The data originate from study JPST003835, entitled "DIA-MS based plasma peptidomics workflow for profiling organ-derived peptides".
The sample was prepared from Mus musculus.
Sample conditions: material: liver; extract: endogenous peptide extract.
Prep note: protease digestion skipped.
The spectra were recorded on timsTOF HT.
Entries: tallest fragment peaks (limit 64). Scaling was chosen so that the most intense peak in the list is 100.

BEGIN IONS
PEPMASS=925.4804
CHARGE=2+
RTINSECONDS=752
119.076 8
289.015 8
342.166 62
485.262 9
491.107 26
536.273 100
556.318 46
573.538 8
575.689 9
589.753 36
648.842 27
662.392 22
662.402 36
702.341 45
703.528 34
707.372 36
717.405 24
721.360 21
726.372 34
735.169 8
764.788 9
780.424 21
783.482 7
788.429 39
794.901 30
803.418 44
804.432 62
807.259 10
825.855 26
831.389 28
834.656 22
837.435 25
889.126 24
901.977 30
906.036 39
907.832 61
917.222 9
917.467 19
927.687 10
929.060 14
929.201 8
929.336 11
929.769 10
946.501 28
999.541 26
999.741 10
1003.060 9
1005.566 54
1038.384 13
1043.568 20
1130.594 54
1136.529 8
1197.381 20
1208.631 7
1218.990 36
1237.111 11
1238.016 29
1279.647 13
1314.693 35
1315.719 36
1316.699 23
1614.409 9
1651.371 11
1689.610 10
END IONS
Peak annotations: y3 342.166 | y5 536.273 | b6 717.405 | b7 804.432 | b10 1043.568 | b11 1130.594 | b13 1314.693 | b16^2 803.418 | y7-H2O 702.341 | y15-H2O^2 721.360 | b13-H2O^2 648.842 | b16-NH3^2 794.901
Leading candidate: AYRTPKSPAASPSPPPPE, highly likely
PTMs: none
Molecular formula: C83H128N22O26
Precursor mass error: +5.0 ppm
Intensity explained: 32%
Protein: Phosphatidylcholine-sterol acyltransferase (Lcat, P16301)
Organism: Mus musculus
Observed mass: 1848.946 Da
Order taken from the database: A1-K6, P8-A10, P12-S13, P17-E18